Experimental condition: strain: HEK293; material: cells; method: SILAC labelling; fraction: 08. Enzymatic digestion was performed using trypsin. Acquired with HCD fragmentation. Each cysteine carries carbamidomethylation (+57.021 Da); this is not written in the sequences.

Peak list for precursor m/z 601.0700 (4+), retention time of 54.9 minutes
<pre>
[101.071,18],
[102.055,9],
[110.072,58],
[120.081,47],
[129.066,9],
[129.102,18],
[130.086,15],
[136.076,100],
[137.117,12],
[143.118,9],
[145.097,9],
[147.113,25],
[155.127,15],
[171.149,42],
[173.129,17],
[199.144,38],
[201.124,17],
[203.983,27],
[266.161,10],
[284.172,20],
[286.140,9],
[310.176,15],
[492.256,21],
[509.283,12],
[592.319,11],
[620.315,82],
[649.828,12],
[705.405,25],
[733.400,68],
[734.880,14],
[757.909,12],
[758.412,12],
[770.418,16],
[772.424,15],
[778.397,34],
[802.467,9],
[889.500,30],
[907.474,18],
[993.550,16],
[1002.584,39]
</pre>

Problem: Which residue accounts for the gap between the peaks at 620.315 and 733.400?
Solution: Gap 113.085: leucine or isoleucine (L/I), residue mass 113.084.

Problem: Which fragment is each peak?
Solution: 147.113 -> y1, 284.172 -> y2, 770.418 -> y7, 907.474 -> y8, 592.319 -> y10(2+), 649.828 -> y11(2+), 734.880 -> y13(2+), 778.397 -> y14(2+), 492.256 -> b4, 620.315 -> b5, 733.400 -> b6, 129.102 -> y1-H2O, 130.086 -> y1-NH3, 266.161 -> y2-H2O, 705.405 -> a6, 171.149 -> int VV-CO, 173.129 -> int LS-CO, 199.144 -> int VV, 201.124 -> int LS, 286.140 -> int GLD, 101.071 -> imm Q, 110.072 -> imm H, 136.076 -> imm Y

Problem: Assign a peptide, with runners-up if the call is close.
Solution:
  RYTAQLLSGLDYLHSNSVVHK, almost certain, 99%

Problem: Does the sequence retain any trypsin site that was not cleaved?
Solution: Cleavage did not occur after R1; the total is 1.

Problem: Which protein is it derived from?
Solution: eIF-2-alpha kinase GCN2 (EIF2AK4, Q9P2K8), residues 404 to 424.